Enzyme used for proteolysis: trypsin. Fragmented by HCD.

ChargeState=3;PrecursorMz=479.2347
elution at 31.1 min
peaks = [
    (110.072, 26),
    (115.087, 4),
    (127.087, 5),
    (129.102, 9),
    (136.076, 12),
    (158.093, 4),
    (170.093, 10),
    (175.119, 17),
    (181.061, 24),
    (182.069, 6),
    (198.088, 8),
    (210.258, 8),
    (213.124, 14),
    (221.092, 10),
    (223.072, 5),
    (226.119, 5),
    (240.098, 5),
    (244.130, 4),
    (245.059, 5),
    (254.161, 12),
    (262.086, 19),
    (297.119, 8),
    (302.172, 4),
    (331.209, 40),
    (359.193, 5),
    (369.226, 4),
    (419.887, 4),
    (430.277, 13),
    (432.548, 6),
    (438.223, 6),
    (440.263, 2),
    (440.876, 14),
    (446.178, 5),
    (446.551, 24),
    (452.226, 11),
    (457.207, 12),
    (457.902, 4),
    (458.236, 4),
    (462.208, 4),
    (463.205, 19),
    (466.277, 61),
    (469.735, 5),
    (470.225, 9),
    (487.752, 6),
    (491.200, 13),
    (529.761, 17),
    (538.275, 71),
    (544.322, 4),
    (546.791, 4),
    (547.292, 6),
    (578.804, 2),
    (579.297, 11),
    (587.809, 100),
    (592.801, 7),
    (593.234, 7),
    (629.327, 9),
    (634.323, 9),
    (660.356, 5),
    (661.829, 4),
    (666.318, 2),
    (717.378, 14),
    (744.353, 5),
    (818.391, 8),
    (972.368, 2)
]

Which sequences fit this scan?
NM(ox)VTRC(cam)NNVGVR (almost certain, 99%)

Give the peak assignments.
158.093  y1-NH3
175.119  y1
198.088  b2-CH4SO
245.059  b2-NH3
262.086  b2
331.209  y3
430.277  y4
457.902  p-CH4SO^3+
458.236  p-CH4SO^3+ isotope
487.752  y8^2+
529.761  y9-NH3^2+
538.275  y9^2+
544.322  y5
578.804  y10-H2O^2+
579.297  y10-NH3^2+
587.809  y10^2+
818.391  y7

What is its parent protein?
Pancreatic alpha-amylase (AMY2A, P04746), residues 96 to 107; number of other genes with the same peptide: 4.

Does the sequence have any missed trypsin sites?
Number missed: 1, directly after R5.

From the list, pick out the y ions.
y1, y3, y4, y5, y7, y8, y9 and y10.